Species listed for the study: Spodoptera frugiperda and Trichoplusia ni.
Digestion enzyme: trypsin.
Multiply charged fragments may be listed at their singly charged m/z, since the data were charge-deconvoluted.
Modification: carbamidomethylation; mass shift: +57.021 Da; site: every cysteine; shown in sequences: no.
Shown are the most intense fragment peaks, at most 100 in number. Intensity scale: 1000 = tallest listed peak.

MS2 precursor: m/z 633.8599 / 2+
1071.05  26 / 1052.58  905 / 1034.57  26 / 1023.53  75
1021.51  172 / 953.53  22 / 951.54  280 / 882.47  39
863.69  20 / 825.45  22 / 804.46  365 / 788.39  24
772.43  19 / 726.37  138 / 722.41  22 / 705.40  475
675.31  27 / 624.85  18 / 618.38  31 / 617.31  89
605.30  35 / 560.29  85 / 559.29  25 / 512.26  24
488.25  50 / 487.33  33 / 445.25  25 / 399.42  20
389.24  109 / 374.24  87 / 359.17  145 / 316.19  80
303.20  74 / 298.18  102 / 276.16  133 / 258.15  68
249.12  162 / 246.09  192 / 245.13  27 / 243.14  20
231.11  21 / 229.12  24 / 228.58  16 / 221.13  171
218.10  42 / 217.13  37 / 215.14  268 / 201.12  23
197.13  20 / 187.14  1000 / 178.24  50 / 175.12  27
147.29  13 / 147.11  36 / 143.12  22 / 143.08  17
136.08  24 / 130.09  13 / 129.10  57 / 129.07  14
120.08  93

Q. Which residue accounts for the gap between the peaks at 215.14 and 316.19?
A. Measured gap 101.05 versus residue mass 101.05: a match to threonine (T).

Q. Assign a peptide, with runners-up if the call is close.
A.
  TITFVSMLAGVK | 99%

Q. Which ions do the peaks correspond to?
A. Imm-F (120.08), internal-AG (129.07), y1-H2O (129.10), y1-NH3 (130.09), y1 (147.11), a2 (187.14), b2-H2O (197.13), b2 (215.14), internal-TF-CO (221.13), internal-TF-H2O (231.11), internal-ML (245.13), internal-TF (249.12), b3-H2O (298.18), y3 (303.20), b3 (316.19), y4 (374.24), b4-H2O (445.25), y5 (487.33), precursor-H2O^2 (624.85), y7 (705.40), y8 (804.46), y9 (951.54), y10-H2O (1034.57), y10 (1052.58)

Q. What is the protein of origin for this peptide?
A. Pyrroline-5-carboxylate reductase (LOC113496805, A0A7E5VUL6, Trichoplusia ni), residues 96 to 107.

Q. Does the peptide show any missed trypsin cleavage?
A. Missed sites: 0.

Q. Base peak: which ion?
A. The signal at m/z 187.14 is annotated a2: the first 2 residues (TI), charge 1+, minus CO.